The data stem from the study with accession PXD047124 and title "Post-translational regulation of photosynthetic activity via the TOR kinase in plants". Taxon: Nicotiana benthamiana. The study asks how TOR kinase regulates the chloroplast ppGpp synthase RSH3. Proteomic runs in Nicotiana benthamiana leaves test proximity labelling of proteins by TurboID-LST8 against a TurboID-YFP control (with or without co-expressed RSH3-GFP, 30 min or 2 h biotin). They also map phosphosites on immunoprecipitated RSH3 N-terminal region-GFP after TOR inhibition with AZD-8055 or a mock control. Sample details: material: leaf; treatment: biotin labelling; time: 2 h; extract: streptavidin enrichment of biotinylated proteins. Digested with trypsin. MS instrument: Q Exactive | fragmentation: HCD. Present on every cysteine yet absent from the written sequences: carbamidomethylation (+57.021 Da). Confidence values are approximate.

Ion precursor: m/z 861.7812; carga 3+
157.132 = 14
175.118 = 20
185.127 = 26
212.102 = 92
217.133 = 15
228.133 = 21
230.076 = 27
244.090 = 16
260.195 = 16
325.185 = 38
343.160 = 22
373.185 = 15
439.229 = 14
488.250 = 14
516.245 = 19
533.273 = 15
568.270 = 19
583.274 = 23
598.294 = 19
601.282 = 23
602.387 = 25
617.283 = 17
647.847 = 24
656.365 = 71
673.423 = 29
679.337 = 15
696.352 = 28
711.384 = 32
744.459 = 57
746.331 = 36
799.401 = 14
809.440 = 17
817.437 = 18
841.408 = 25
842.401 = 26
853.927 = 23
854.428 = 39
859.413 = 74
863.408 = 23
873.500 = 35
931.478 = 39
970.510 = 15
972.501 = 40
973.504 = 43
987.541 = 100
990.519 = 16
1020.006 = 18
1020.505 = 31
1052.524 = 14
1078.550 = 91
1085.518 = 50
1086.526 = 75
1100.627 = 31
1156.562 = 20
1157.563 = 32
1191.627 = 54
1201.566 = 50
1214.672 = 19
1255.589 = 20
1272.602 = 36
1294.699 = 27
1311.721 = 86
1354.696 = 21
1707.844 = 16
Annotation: internal-PN (212.102) | internal-LN (228.133) | internal-ND (230.076) | internal-NE (244.090) | y2 (260.195) | internal-PLN (325.185) | internal-LND (343.160) | internal-PNIN (439.229) | b4 (488.250) | internal-PNINE (568.270) | internal-PLNEE (583.274) | y5 (602.387) | b5 (617.283) | y12-NH3++ (647.847) | y12++ (656.365) | y6 (673.423) | internal-PLNEEI (696.352) | y7 (744.459) | b6 (746.331) | b7-H2O (841.408) | b7-NH3 (842.401) | b7 (859.413) | y8 (873.500) | y9-NH3 (970.510) | b8 (972.501) | b8 13C (973.504) | y9 (987.541) | y10 (1100.627) | b10 (1201.566) | y11 (1214.672) | b11-NH3 (1255.589) | b11 (1272.602) | y12-NH3 (1294.699) | y12 (1311.721)
Best hit: YPLNEEILNDAPNINEAATQLIK
Est. probability: 98%
Precursor mass error: -0.4 ppm | Share of listed intensity explained: 60% | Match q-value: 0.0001 | Measured neutral mass: 2582.322 Da | Order not shown by the fragments: Y1-N4, N9-D10, T19-L21, I22-K23